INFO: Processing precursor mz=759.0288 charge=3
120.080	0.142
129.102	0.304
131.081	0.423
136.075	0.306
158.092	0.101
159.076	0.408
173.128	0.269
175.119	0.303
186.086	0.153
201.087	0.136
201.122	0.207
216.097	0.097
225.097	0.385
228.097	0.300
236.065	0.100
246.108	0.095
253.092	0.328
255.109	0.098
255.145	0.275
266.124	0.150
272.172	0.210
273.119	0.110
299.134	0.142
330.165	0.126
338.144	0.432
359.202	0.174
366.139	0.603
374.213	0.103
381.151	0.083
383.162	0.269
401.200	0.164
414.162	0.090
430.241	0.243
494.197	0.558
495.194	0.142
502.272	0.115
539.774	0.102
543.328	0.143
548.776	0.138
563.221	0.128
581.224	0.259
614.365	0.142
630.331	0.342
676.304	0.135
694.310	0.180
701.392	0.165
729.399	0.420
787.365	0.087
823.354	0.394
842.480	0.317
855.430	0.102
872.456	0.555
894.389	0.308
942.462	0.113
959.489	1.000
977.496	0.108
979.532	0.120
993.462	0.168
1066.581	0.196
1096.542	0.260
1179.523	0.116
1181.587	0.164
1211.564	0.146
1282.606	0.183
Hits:
- (ac)-ADHQSLEAVADHSNGSAIASPR - 99%
Elemental formula: C93H147N31O36 | Error: +0.9 ppm | Intensity explained: 71% | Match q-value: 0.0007 | Precursor neutral mass: 2274.065 Da | Order taken from the database: A1-H3, N14-G15
Fragment ions: y1 +R at 175.119, y2 +P at 272.172, y3 +S at 359.202, y4 +A at 430.241, y5 +I at 543.328, y6 +A at 614.365, y7 +S at 701.392, y9 +NG at 872.456, y10 +S at 959.489, y11 +H at 1096.542, y11(2+) at 548.776, y12 +D at 1211.564, y13 +A at 1282.606, b3 +(ac)-ADH at 366.139, b4 +Q at 494.197, b5 +S at 581.224, b6 +L at 694.310, b7 +E at 823.354, b8 +A at 894.389, b9 +V at 993.462, b11 +AD at 1179.523, y1-17 at 158.092, y2-17 at 255.145, y9-17 at 855.430, y10-17 at 942.462, y11-18(2+) at 539.774, b5-18 at 563.221, b6-18 at 676.304, a2 at 201.087, a3 at 338.144, internal SA-28 at 131.081, internal SA at 159.076, internal SL-28 at 173.128, internal SL at 201.122, internal QS at 216.097, internal HS at 225.097, internal DH at 253.092, internal HQ at 266.124, internal SLE at 330.165, internal DHQ at 381.151, internal SLEA at 401.200

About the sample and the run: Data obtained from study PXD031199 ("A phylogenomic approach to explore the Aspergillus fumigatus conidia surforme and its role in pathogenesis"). Sample details: material: conidial surface peptides (trypsin shaving); medium: potato dextrose agar. Digest: trypsin. Analysis was carried out on Q Exactive HF.